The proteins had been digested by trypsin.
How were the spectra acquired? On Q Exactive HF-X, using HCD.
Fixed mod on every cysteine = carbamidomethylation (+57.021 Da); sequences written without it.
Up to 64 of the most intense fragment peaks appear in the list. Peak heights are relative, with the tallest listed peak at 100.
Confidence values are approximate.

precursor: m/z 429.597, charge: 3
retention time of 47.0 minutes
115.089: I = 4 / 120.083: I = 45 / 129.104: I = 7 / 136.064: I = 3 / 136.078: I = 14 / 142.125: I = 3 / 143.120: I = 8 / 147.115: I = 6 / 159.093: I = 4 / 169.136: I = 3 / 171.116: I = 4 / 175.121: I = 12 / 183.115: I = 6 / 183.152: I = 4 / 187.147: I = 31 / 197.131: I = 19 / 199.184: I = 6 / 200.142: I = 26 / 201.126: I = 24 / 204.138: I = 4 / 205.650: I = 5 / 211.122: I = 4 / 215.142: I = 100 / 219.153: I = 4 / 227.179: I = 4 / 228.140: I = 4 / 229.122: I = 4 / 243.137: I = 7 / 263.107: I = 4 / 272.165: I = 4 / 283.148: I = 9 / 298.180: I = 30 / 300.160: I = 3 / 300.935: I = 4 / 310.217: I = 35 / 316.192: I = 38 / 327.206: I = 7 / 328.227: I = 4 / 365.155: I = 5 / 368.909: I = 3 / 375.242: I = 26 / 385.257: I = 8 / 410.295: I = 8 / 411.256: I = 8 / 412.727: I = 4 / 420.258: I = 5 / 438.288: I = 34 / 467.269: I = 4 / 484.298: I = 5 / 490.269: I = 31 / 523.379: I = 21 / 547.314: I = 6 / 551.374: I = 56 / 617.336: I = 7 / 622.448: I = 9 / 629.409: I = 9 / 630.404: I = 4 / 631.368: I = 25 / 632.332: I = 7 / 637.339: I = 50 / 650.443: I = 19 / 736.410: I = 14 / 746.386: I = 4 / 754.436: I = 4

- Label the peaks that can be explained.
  {"120.083": "Imm-F", "175.121": "y1+", "211.122": "b2-NH3+", "375.242": "y3+", "410.295": "a4+", "438.288": "b4+", "490.269": "y4+", "523.379": "a5+", "551.374": "b5+", "622.448": "a6+", "637.339": "y5+", "650.443": "b6+", "736.410": "y6+"}

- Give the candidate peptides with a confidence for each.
  ARPIIVFDTVR [0.99]

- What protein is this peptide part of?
  Cysteine--tRNA ligase (cysS, A0A1D2LV38, Brochothrix thermosphacta), residues 42 to 52.

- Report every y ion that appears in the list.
  y1, y3, y4, y5 and y6.